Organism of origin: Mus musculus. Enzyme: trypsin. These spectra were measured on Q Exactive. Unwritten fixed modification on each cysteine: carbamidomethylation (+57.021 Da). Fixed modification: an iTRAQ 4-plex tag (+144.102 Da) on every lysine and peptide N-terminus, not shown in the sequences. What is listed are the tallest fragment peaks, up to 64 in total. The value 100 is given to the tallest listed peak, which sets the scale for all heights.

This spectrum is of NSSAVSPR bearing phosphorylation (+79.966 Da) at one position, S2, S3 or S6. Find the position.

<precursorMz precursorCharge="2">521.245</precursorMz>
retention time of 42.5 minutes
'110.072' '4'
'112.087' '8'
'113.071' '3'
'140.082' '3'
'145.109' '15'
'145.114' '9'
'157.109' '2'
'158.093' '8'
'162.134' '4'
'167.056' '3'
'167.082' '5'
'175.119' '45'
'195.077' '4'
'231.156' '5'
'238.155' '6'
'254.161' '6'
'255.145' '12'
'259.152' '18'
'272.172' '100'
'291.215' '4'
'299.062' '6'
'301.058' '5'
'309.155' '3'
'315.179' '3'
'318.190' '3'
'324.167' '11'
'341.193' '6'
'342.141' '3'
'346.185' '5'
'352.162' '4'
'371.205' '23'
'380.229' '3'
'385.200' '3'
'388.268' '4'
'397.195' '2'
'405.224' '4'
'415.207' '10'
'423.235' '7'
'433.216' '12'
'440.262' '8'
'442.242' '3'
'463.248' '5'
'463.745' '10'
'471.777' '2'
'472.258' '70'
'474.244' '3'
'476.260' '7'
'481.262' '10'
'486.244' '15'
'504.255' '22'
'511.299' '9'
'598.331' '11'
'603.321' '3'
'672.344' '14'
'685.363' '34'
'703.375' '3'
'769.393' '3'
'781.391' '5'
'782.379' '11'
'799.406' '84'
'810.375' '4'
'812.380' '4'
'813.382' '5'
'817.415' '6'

With the modification on S6 there is a fit to b3 at 433.216, b4 at 504.255 and b5 at 603.321; with it on S3 there is not. Supporting ion data: b2 at 346.185, b3 at 433.216 and b4 at 504.255. Fit: S6, not S2. S6 bears the modification, and the peptide is NSSAVS(+79.97)PR.

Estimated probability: 99%
Fragment matches:
immonium R-NH3 112.087
whole tag 145.109
y1-H2O 157.109
y1-NH3 158.093
y1 175.119
a1 231.156
y2-H2O 254.161
y2-NH3 255.145
b1 259.152
y2 272.172
a2 318.190
y3-H3PO4 341.193
b2 346.185
a3 405.224
b3-H2O 415.207
b3 433.216
y4-H3PO4 440.262
parent-H3PO4++ 472.258
a4 476.260
b4-H2O 486.244
b4 504.255
y5-H3PO4 511.299
y6-H3PO4 598.331
b5 603.321
b6-H3PO4 672.344
y7-H3PO4 685.363
b7-H3PO4 769.393